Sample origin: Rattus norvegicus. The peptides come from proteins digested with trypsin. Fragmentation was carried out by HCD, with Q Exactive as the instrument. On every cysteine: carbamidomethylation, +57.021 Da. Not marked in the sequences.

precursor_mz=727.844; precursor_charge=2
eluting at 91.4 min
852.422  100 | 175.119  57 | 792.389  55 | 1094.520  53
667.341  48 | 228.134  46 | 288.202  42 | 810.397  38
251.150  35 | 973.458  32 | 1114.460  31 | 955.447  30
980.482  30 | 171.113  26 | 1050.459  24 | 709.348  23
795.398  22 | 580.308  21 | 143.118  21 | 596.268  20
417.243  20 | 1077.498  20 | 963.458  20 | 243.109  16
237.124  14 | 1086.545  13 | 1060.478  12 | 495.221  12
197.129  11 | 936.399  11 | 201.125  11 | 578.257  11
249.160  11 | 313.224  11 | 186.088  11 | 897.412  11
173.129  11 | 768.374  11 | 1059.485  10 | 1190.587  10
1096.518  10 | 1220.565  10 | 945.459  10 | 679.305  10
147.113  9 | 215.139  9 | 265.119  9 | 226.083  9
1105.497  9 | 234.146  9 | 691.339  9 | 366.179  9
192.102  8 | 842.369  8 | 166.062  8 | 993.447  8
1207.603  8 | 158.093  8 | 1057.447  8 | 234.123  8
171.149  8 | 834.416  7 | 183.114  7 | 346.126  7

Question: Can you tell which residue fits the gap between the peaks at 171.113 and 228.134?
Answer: The spacing of 57.021 matches glycine (G), whose residue mass is 57.021.

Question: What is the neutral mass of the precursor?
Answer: 1453.673 Da [(m/z − 1.00728) × 2].

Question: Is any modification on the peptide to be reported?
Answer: Yes. On the peptide: oxidation on M9.

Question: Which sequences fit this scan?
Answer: VAGLGCEEM[+15.9949]GFLR (very strong)

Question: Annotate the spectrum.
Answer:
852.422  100 n/a | 175.119  57 y1 | 792.389  55 n/a | 1094.520  53 n/a
667.341  48 n/a | 228.134  46 b3 | 288.202  42 y2 | 810.397  38 n/a
251.150  35 n/a | 973.458  32 n/a | 1114.460  31 y9 | 955.447  30 n/a
980.482  30 n/a | 171.113  26 b2 | 1050.459  24 n/a | 709.348  23 n/a
795.398  22 n/a | 580.308  21 n/a | 143.118  21 a2 | 596.268  20 n/a
417.243  20 n/a | 1077.498  20 n/a | 963.458  20 n/a | 243.109  16 n/a
237.124  14 n/a | 1086.545  13 n/a | 1060.478  12 n/a | 495.221  12 n/a
197.129  11 n/a | 936.399  11 n/a | 201.125  11 n/a | 578.257  11 n/a
249.160  11 n/a | 313.224  11 n/a | 186.088  11 n/a | 897.412  11 y7
173.129  11 n/a | 768.374  11 y6 | 1059.485  10 n/a | 1190.587  10 n/a
1096.518  10 n/a | 1220.565  10 y11-CH4SO | 945.459  10 n/a | 679.305  10 n/a
147.113  9 n/a | 215.139  9 n/a | 265.119  9 n/a | 226.083  9 n/a
1105.497  9 n/a | 234.146  9 n/a | 691.339  9 n/a | 366.179  9 n/a
192.102  8 n/a | 842.369  8 n/a | 166.062  8 n/a | 993.447  8 y8-CH4SO
1207.603  8 n/a | 158.093  8 y1-NH3 | 1057.447  8 y8 | 234.123  8 n/a
171.149  8 n/a | 834.416  7 n/a | 183.114  7 n/a | 346.126  7 n/a
Apparently also in the isolation window: LHDETLTYLNQGQSYEIR (3+, m/z 727.36): b2 251.150, b3 366.179, y3 417.243, b4 495.221, y4 580.308, b5 596.268, y5 667.341, b6 709.348, y6 795.398, b7 810.397, y7 852.422, b8 973.458, y8 980.482, b9 1086.545, y9 1094.520, y10 1207.603